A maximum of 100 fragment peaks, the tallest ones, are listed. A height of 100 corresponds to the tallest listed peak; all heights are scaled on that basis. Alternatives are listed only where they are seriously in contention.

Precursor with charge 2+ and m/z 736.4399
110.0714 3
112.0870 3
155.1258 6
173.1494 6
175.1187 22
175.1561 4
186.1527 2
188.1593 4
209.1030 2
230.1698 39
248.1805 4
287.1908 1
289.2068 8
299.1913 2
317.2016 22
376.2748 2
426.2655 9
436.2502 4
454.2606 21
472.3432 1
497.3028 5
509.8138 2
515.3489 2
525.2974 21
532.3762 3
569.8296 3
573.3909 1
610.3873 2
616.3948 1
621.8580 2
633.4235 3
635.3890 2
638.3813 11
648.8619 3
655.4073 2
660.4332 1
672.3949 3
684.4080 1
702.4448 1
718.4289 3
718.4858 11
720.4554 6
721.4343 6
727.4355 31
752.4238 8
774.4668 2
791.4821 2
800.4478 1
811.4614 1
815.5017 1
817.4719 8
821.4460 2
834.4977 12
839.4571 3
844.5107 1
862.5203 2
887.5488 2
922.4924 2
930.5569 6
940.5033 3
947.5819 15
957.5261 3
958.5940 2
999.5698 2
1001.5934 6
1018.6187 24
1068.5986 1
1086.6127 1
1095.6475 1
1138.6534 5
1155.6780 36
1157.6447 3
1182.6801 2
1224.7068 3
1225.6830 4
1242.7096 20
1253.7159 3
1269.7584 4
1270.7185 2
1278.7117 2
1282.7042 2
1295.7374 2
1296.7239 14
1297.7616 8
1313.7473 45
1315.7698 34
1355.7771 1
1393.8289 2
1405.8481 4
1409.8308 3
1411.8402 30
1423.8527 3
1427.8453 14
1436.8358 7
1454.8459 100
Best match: (+229.16)-SHALNSTK(+229.16)R 0.99
Mass error: -1.4 ppm; Backbone bonds with an ion: 8 of 8; Residues whose order the peaks leave open: none
Fragment matches: 175.1187 y1+ | 532.3762 y2+ | 633.4235 y3+ | 720.4554 y4+ | 834.4977 y5+ | 947.5819 y6+ | 1018.6187 y7+ | 509.8138 y7++ | 1155.6780 y8+ | 317.2016 b1+ | 454.2606 b2+ | 525.2974 b3+ | 638.3813 b4+ | 752.4238 b5+ | 839.4571 b6+ | 940.5033 b7+ | 1297.7616 b8+ | 515.3489 y2-NH3+ | 616.3948 y3-NH3+ | 702.4448 y4-H2O+ | 817.4719 y5-NH3+ | 930.5569 y6-NH3+ | 1001.5934 y7-NH3+ | 1138.6534 y8-NH3+ | 569.8296 y8-NH3++ | 436.2502 b2-H2O+ | 821.4460 b6-H2O+ | 922.4924 b7-H2O+ | 289.2068 a1+ | 426.2655 a2+ | 497.3028 a3+ | 610.3873 a4+ | 811.4614 a6+ | 1269.7584 a8+ | 727.4355 precursor-H2O++ | 209.1030 internal HA | 110.0714 H immonium | 112.0870 R-NH3 immonium | 230.1698 whole tag

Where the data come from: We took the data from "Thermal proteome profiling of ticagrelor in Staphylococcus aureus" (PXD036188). Species sampled: Staphylococcus aureus. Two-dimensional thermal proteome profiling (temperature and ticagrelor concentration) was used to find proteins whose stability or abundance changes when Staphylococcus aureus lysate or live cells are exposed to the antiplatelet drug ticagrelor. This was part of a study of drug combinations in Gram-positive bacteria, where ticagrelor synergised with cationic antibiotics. Cells or lysate treated with ticagrelor doses, heated across a temperature range; soluble protein collected, processed by modified SP3, trypsin-digested, TMT-labelled, analysed by shotgun LC-MS/MS on a Q Exactive Orbitrap. Experimental condition: tmt mix: ticagrelor doses and temperatures (2D thermal proteome profiling). Digested with trypsin. Instrument for these spectra: Q Exactive.